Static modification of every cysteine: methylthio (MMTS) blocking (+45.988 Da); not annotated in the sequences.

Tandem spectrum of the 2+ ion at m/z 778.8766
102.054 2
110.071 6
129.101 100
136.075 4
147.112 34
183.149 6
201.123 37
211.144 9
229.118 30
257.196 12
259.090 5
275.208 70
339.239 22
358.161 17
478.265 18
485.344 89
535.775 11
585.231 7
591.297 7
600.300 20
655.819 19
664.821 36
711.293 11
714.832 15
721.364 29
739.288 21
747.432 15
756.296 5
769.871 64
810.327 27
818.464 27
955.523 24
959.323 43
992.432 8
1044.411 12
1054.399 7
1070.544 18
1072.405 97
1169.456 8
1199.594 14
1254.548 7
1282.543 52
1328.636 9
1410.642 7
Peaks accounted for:
ion	m/z
y1	147.11
y2	275.21
y4	485.34
y6	747.43
y7	818.46
y8	955.52
y8 2+	478.27
y9	1070.54
y9 2+	535.78
y10	1199.59
y10 2+	600.30
y11	1328.64
y11 2+	664.82
y12 2+	721.36
b2	229.12
b3	358.16
b6	739.29
b7	810.33
b8	959.32
b9	1072.41
b10	1169.46
b10 2+	585.23
b11	1282.54
b12	1410.64
y1-H2O	129.10
y2-H2O	257.20
y10-H2O 2+	591.30
y11-H2O 2+	655.82
b9-H2O	1054.40
a2	201.12
a6	711.29
a9	1044.41
a11	1254.55
p-H2O 2+	769.87
internal IP-CO	183.15
internal IP	211.14
internal EE	259.09
internal PIK	339.24
immonium E	102.05
immonium H	110.07
Assignment: DLEEDHACIPIKK, secure
Modifications: only the fixed ones
Theoretical neutral mass: 1555.7375 Da
Mass error: +0.8 ppm
Protein match: Tr-type G domain-containing protein (HPBE_LOCUS10213, A0A183FR02)
Protein positions: 554-566
Species: Heligmosomoides polygyrus
Stretches of unproven order: none

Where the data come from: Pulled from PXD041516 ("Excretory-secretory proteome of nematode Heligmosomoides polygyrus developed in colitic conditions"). The sample under study is from Heligmosomoides polygyrus bakeri. Experimental condition: material: excretory-secretory products; time: L4 stage (6 days post infection). Proteolysis: trypsin. What were the spectra measured on? LTQ Orbitrap Elite.